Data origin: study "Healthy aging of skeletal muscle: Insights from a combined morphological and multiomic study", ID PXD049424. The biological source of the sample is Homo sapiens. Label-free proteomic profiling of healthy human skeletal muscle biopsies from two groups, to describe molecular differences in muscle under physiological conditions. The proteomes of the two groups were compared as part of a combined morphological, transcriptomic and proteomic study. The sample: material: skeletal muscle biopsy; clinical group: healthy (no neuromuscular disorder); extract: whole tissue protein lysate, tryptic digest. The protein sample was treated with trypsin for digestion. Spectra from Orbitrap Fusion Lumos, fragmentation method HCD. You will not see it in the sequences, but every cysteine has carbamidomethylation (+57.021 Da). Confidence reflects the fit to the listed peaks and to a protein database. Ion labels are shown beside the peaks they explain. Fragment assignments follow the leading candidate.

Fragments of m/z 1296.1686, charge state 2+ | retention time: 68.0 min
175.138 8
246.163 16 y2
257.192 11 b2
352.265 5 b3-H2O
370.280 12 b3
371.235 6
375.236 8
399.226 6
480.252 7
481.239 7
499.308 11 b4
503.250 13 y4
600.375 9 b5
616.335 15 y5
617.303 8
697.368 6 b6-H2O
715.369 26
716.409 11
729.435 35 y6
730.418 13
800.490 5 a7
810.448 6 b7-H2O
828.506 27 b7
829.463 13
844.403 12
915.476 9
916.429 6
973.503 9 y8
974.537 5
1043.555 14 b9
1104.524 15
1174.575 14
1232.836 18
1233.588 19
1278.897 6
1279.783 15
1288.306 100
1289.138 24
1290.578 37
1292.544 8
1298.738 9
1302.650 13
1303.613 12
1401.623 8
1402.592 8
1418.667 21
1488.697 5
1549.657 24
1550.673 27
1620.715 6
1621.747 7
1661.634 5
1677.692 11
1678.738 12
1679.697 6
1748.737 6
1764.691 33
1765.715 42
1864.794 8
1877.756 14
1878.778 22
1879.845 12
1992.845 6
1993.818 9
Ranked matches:
1) KKLETDISQIQGEM[Oxidation]EDIIQEAR as its M+1 isotope (probable)
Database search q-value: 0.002
Stretches of unproven order: D6-I7, S8-Q9, I10-M14, E15-D16, Q19-E20, A21-R22